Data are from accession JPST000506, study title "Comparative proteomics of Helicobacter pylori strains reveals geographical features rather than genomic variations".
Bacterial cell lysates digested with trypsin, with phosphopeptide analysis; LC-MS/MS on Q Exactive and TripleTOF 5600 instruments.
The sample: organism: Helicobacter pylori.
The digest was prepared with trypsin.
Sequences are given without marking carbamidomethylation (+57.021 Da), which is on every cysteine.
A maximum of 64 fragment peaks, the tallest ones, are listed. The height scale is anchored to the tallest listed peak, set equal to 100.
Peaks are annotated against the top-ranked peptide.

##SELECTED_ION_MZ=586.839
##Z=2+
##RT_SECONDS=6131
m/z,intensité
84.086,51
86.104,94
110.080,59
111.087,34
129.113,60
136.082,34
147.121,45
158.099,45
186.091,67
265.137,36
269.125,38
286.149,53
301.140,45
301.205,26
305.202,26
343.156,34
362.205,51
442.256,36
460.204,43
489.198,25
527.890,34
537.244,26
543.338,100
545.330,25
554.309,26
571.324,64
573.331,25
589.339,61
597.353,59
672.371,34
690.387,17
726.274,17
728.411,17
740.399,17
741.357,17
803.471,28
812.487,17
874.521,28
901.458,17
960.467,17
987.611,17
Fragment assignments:
147.121 y1 +K
362.205 y4 +GTG
589.339 y7 +GGI
690.387 y8 +T
803.471 y9 +L
874.521 y10 +A
987.611 y11 +I
186.091 b2 +NA
571.324 y7-H2O
672.371 y8-H2O
158.099 a2
Ranking:
- NAIALTGGIGTGK	very high
Modifications: none
Matched intensity: 29%
Bond coverage: 7 of 12
From protein: Dephospho-CoA kinase (coaE, O25502)
Location: 5-17
Protein's organism: Helicobacter pylori
Observed mass: 1171.663 Da
Residues the ladder does not order: N1-A2, G7-I9, G10-G12